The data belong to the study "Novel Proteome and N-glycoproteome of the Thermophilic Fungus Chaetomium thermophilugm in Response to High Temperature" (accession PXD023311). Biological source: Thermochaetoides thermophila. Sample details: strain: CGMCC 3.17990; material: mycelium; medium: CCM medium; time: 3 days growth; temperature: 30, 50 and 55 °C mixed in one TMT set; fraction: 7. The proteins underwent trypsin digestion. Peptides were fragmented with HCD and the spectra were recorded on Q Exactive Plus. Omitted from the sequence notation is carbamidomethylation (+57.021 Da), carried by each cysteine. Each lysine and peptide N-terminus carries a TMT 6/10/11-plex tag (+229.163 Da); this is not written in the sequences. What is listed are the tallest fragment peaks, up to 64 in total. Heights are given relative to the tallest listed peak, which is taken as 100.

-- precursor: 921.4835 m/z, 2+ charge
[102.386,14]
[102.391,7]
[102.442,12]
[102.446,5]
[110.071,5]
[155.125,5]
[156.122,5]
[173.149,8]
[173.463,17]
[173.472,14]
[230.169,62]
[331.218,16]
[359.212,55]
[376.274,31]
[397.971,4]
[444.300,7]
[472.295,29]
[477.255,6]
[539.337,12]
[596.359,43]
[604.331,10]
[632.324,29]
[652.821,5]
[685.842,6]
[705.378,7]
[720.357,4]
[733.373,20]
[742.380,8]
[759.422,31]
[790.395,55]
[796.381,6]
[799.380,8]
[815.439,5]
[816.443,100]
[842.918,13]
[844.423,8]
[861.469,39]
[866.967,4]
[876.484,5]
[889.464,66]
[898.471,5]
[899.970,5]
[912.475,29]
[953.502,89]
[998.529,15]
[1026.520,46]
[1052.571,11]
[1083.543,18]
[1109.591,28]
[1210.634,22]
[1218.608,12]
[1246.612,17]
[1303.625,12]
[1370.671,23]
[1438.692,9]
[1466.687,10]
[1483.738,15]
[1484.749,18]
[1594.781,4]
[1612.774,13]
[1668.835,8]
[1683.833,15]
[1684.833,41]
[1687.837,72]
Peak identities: {"816.44": "y(5)", "953.50": "y(6)", "889.46": "b(6)", "230.17": "whole tag", "359.21": "b(1)", "790.40": "b(5)", "1026.52": "b(7)", "596.36": "y(3)", "861.47": "a(6)", "376.27": "y(1)", "759.42": "y(4)", "632.32": "b(3)", "912.48": "parent-H2O²⁺", "472.30": "b(2)", "1109.59": "y(8)", "1370.67": "y(10)", "1210.63": "y(9)", "733.37": "b(4)", "1083.54": "b(8)", "1246.61": "b(9)", "331.22": "a(1)", "998.53": "a(7)", "539.34": "y(2)", "1218.61": "a(9)", "1303.63": "b(10)", "1052.57": "y(7)", "1466.69": "b(11)", "604.33": "a(3)", "1438.69": "a(11)", "742.38": "y(11)²⁺", "705.38": "a(4)", "444.30": "a(2)", "685.84": "y(10)²⁺", "477.26": "y(6)²⁺", "110.07": "imm(H)"}
Candidate: ELCTGVHGYGYK
Confidence in the match: 99%
Modifications: only the fixed ones
Formula: C77[13C]8H130N18[15N]2O23S
Error: -1.2 ppm
Protein: Peptidyl-prolyl cis-trans isomerase (CTHT_0055370, G0SBZ8)
Residues: 99-110
Taxon: Chaetomium thermophilum
Stretches of unproven order: none